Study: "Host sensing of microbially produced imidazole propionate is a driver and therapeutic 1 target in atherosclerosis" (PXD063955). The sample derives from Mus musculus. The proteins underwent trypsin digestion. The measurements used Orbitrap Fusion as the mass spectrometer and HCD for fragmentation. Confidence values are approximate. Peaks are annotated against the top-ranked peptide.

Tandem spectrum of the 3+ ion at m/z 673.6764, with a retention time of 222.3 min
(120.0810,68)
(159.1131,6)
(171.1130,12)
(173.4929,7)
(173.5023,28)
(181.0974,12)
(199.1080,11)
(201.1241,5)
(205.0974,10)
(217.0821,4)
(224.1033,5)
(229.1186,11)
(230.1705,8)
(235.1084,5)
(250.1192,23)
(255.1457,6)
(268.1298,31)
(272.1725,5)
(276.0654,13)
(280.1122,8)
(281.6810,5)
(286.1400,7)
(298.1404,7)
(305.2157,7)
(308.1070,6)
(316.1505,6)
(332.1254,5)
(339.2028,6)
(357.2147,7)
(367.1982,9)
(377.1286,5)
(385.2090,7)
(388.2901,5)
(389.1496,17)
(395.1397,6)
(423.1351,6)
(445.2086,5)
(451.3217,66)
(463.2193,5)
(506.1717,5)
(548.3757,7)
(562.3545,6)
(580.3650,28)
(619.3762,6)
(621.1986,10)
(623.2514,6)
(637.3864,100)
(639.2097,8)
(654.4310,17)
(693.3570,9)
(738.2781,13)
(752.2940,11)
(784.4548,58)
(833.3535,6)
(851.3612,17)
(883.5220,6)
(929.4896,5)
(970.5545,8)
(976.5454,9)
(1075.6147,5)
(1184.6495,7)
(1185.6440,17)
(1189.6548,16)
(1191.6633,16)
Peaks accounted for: 637.39 -> y(3); 120.08 -> immonium F; 451.32 -> y(1); 784.45 -> y(4); 268.13 -> int. PTS-H2O; 580.37 -> y(2); 389.15 -> b(3); 851.36 -> b(7); 276.07 -> int. DC(+57.02); 181.10 -> int. PT-H2O; 171.11 -> int. PT-CO; 199.11 -> int. PT; 229.12 -> b(2); 752.29 -> b(6); 205.10 -> int. FG; 280.11 -> int. C(+57.02)F-CO; 970.55 -> y(6); 286.14 -> int. PTS; 298.14 -> int. SEV-H2O; 385.21 -> int. VPTS; 305.22 -> cleaved tag; 619.38 -> y(3)-H2O; 316.15 -> int. SEV; 623.25 -> b(5); 423.14 -> int. DC(+57.02)F; 883.52 -> y(5); 395.14 -> int. C(+57.02)FS; 562.35 -> y(2)-H2O; 833.35 -> b(7)-H2O; 308.11 -> int. C(+57.02)F; 281.68 -> y(2)-H2O++; 235.11 -> int. FS; 377.13 -> int. C(+57.02)FS-H2O; 463.22 -> int. FSEV; 201.12 -> a(2); 217.08 -> int. SE
Sequence: IDC(+57.02)FSEVPTSVFGEK(+304.21) (0.99)
Theoretical neutral mass: 2017.9991 Da; Bond coverage: 11 of 14; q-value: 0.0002; Source protein: Nucleolar protein 56 (Nop56, Q9D6Z1); Location: 382-396; Species: Mus musculus; Observed mass: 2018.007 Da; Residues the ladder does not order: I1-D2, F4-S5, P8-T9